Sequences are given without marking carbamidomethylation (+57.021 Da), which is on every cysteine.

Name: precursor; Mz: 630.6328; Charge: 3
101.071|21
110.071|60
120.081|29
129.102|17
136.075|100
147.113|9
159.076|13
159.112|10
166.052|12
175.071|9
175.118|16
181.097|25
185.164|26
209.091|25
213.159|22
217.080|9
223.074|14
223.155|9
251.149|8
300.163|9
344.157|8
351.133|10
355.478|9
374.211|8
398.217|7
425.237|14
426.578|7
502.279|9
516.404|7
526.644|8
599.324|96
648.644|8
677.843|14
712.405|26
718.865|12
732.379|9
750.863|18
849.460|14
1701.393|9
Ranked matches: {"EPYM[Oxidation]DEIFHLPQAQR": 0.99}
PTMs: oxidation on M4
Theoretical neutral mass: 1888.8778 Da
Intensity explained: 65%
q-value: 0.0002
Neutral mass: 1888.877 Da
Order not shown by the fragments: E1-Y3, M4-F8, A13-Q14
Explained peaks: 175.118 is y1; 374.211 is y3; 502.279 is y4; 599.324 is y5; 300.163 is y5++; 712.405 is y6; 849.460 is y7; 425.237 is y7++; 750.863 is y12++; 718.865 is y12-CH4SO++; 209.091 is b2-H2O; 223.155 is internal HL-CO; 251.149 is internal HL; 398.217 is internal IFH; 101.071 is imm. Q; 110.071 is imm. H; 120.081 is imm. F; 136.075 is imm. Y

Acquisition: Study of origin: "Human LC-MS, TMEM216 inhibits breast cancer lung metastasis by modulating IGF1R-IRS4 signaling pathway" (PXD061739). The sample was taken from Homo sapiens. The study examines how TMEM216 restrains breast cancer lung metastasis through IGF1R-IRS4 signaling. To find TMEM216-associated proteins, Flag-tagged TMEM216 was expressed in 293FT cells, affinity-purified, and the eluate was resolved by SDS-PAGE and analyzed by mass spectrometry. Only a single run is deposited. Experimental condition: strain: 293FT; material: cells; genotype: Flag-TMEM216 expression; treatment: Flag pull-down, bait TMEM216; extract: anti-Flag affinity eluate, SDS-PAGE gel band. The proteins underwent trypsin digestion. Peptides were fragmented with HCD and the spectra were recorded on Q Exactive.